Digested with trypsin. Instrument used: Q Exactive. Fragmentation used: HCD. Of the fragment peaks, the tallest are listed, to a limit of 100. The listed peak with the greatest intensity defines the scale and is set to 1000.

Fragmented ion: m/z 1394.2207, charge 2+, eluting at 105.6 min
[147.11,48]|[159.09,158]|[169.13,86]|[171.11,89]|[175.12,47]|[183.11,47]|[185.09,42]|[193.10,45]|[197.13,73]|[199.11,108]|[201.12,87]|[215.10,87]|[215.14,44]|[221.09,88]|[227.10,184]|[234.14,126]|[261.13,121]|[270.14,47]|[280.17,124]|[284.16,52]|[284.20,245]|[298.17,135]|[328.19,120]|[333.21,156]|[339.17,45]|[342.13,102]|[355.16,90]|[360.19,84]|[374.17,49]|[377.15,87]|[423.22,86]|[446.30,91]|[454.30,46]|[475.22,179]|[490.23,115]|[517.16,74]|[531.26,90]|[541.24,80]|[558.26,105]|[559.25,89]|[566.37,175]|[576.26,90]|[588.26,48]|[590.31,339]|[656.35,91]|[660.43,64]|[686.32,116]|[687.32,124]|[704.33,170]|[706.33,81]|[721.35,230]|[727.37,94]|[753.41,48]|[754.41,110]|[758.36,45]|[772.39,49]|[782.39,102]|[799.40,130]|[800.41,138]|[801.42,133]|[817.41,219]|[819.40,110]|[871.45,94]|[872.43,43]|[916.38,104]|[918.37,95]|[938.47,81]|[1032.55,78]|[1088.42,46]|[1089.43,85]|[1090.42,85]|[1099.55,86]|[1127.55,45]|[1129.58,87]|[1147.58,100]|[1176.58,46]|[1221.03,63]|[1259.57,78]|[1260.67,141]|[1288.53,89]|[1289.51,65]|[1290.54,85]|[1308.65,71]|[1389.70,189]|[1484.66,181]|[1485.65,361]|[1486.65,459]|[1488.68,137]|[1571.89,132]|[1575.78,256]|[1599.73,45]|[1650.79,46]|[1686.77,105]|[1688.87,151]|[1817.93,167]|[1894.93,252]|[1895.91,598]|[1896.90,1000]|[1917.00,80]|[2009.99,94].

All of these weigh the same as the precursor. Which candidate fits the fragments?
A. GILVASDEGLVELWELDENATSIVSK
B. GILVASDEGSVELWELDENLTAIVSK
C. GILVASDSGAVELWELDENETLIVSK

C, GILVASDSGAVELWELDENETLIVSK. Matched fragment ions of the b and y series: 7 for A, 7 for B and 19 for C.

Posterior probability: 0.99
Assigned peaks:
* 147.11 = y1
* 159.09 = W immonium
* 171.11 = b2
* 234.14 = y2
* 284.20 = b3
* 333.21 = y3
* 446.30 = y4
* 454.30 = b5
* 660.43 = y6
* 800.41 = b9
* 871.45 = b10
* 1032.55 = y9
* 1099.55 = b12
* 1129.58 = y10-H2O
* 1147.58 = y10
* 1260.67 = y11
* 1389.70 = y12
* 1575.78 = y13
* 1688.87 = y14
* 1817.93 = y15
* 1917.00 = y16